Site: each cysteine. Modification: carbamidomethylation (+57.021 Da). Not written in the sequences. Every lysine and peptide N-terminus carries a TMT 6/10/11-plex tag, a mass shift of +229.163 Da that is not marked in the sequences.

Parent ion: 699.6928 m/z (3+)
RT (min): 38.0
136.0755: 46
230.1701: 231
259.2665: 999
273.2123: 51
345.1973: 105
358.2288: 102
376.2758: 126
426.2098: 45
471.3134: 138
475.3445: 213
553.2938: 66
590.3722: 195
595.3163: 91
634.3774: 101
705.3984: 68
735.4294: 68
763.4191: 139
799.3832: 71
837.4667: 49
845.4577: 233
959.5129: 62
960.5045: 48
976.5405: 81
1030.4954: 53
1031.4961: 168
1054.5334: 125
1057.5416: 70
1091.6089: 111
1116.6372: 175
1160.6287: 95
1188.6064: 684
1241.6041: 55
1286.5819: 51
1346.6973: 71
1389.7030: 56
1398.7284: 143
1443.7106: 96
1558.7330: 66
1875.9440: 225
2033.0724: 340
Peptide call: GAIYEGRPN[Deamidated]GM[Oxidation]N[Deamidated]DVK [highly likely, 95%]
Modified residues: deamidation on N9, oxidation on M11 and deamidation on N12
Monoisotopic mass: 2096.0614 Da
Precursor error: -2.3 ppm
Backbone bonds with an ion: 9 of 14
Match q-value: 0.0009
Species: Bacillus subtilis
Precursor neutral mass: 2096.057 Da
Stretches of unproven order: G1-A2, G6-R7, P8-M11
Peak assignments:
y1 376.2758
y2 475.3445
y3 590.3722
y4 705.3984
b2 358.2288
b3 471.3134
b4 634.3774
b5 763.4191
b7 976.5405
y6-CH4SO 845.4577
y8-CH4SO 1057.5416
b7-NH3 959.5129
b12-CH4SO 1443.7106
b13-CH4SO 1558.7330
a5 735.4294
internal GRPN[Deamidated] 426.2098
Y immonium 136.0755
intact tag 230.1701

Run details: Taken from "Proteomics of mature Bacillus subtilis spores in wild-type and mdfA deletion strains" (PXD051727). The biological material was derived from Bacillus subtilis PY79. Cleavage enzyme: trypsin. Data were collected on Orbitrap Fusion.